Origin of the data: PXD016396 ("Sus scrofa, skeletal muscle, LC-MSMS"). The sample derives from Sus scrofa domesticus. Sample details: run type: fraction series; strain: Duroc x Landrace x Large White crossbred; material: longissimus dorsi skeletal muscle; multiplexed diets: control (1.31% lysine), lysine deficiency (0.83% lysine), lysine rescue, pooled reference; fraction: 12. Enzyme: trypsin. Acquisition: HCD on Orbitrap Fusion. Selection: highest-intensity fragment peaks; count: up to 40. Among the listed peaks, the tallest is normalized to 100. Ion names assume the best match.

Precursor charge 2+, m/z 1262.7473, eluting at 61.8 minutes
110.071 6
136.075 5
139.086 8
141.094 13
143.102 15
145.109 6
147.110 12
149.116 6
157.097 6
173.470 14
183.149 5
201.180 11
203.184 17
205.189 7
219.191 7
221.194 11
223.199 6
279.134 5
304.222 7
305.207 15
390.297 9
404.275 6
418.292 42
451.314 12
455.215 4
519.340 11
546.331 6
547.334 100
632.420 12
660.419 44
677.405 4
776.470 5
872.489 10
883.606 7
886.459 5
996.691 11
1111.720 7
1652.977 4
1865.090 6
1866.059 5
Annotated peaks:
- y(1), 451.314
- y(2), 883.606
- y(3), 996.691
- y(4), 1111.720
- y(9), 1652.977
- y(11), 1865.090
- b(1), 418.292
- b(2), 547.334
- b(3), 660.419
- b(5), 872.489
- a(1), 390.297
- a(2), 519.340
- a(3), 632.420
Best candidate: (+304.21)-LEIPDLELADDLK(+304.21)K(+304.21), high
Modified residues: an iTRAQ 8-plex tag on the N-terminus, an iTRAQ 8-plex tag on K13 and an iTRAQ 8-plex tag on K14
Calculated monoisotopic mass: 2523.4928 Da
Error: -5.0 ppm
Matched intensity: 56%
Bond coverage: 8 of 13
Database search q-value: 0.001
Residues whose order the peaks leave open: P4-D5, L6-D10